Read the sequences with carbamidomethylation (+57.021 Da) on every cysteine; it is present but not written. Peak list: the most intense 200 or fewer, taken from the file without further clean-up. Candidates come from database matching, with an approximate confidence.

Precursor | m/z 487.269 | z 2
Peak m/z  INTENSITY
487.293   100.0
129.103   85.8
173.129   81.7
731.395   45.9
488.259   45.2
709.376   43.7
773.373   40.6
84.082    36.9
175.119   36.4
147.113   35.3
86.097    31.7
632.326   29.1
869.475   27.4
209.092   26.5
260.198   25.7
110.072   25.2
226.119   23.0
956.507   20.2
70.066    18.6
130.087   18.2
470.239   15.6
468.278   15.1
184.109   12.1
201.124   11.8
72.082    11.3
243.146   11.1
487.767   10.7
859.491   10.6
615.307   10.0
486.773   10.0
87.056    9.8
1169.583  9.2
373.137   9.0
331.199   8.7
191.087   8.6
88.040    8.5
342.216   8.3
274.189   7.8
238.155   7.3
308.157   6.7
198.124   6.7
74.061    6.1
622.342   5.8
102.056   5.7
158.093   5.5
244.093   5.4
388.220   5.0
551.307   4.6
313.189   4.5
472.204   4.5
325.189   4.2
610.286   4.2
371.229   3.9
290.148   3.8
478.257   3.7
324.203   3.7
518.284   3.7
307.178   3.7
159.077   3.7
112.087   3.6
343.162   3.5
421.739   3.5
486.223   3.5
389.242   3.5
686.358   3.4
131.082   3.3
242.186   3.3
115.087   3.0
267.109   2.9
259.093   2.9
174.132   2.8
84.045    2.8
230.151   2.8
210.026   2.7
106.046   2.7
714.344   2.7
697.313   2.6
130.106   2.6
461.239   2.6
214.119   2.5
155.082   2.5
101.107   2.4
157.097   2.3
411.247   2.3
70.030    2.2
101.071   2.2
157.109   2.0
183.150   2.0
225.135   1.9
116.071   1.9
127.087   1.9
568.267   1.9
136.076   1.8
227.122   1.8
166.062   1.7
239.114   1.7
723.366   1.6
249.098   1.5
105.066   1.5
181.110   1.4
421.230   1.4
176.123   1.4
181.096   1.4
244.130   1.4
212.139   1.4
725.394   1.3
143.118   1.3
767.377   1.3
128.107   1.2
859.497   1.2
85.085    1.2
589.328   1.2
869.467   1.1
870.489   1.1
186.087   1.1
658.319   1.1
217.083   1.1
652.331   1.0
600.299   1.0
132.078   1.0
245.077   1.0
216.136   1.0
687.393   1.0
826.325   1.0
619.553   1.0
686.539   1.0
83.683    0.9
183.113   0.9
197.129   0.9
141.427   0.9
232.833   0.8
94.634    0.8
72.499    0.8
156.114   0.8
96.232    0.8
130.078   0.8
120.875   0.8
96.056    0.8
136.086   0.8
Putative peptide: NKVNEELK
Assignment confidence: very high, 99%
Formula: C41H72N12O15 | Calculated mass: 972.5240 Da | From protein: ATP-dependent Clp protease ATP-binding subunit ClpC1 (clpC4, A0ABY3Z1N9) | Residues: 692-699
What each peak is:
mz,ion
147.113,y1
260.198,y2
389.242,y3
518.284,y4
632.326,y5
731.395,y6
859.491,y7
243.146,b2
342.216,b3
714.344,b6
129.103,y1-H2O
130.087,y1-NH3
242.186,y2-H2O
371.229,y3-H2O
615.307,y5-NH3
308.157,y5-NH3++
421.739,y7-NH3++
225.135,b2-H2O
226.119,b2-NH3
324.203,b3-H2O
325.189,b3-NH3
697.313,b6-NH3
87.056,a1
343.162,VNE internal
373.137,NEE internal
472.204,VNEE internal
486.223,NEEL internal
72.082,Imm-V
84.045,Imm-E-H2O
84.082,Imm-K-NH3
86.097,Imm-L/I
101.107,Imm-K
102.056,Imm-E
85.085,Imm-K-NH3 isotope
130.106,y1-H2O isotope
227.122,b2-NH3 isotope

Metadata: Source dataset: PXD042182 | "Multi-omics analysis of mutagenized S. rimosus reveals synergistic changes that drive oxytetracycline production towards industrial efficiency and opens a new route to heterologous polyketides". Sample organism: Streptomyces rimosus subsp. rimosus. Experimental condition: material: cells. The proteins had been digested by trypsin. Instrument | Q Exactive HF. Charge deconvolution was applied to those fragments whose charge was readable.